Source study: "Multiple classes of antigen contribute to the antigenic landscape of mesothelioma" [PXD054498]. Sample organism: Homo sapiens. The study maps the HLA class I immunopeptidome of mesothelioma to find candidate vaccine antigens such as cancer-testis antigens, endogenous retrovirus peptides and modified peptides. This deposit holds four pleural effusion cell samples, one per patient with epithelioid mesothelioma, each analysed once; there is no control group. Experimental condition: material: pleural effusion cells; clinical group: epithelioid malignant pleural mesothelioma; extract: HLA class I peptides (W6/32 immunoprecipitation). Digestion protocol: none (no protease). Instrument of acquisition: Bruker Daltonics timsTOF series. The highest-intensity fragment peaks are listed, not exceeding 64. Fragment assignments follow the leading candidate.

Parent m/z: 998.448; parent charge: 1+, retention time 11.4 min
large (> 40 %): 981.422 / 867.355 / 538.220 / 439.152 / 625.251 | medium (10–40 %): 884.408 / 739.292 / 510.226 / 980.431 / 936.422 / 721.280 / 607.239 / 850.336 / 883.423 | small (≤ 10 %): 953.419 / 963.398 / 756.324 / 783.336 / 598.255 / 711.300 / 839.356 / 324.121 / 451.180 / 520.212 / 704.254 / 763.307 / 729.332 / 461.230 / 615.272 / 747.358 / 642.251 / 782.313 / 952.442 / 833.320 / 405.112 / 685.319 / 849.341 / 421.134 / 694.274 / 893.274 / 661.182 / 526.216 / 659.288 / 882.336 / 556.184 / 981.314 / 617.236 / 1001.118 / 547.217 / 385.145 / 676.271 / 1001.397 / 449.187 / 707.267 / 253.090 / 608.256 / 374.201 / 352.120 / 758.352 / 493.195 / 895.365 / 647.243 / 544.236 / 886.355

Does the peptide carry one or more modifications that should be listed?
Modifications to report: none.

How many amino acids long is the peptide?
Its length is 9 residues.

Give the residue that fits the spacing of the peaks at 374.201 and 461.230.
The observed gap, 87.029, agrees with the residue mass of serine (S), 87.032.

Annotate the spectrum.
m/z 981.422: prec-NH3
m/z 867.355: b8
m/z 538.220: b5
m/z 439.152: b4
m/z 625.251: b6
m/z 739.292: b7
m/z 510.226: a5
m/z 980.431: prec-H2O
m/z 721.280: b7-H2O
m/z 607.239: b6-H2O
m/z 883.423: y8
m/z 711.300: a7
m/z 839.356: a8
m/z 324.121: internal HAD
m/z 520.212: b5-H2O
m/z 729.332: y7-NH3
m/z 461.230: y4
m/z 849.341: b8-H2O
m/z 253.090: b2
m/z 374.201: y3

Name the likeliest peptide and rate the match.
* DHADVSNQL	0.99

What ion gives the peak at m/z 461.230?
m/z 461.230 is labelled y4, which refers to the last 4 residues (SNQL), charge 1+.

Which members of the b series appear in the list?
b2, b4, b5, b6, b7 and b8.

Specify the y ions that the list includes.
y3, y4 and y8.

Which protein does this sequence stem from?
V-type proton ATPase subunit B, brain isoform (ATP6V1B2, P21281), residues 414 to 422.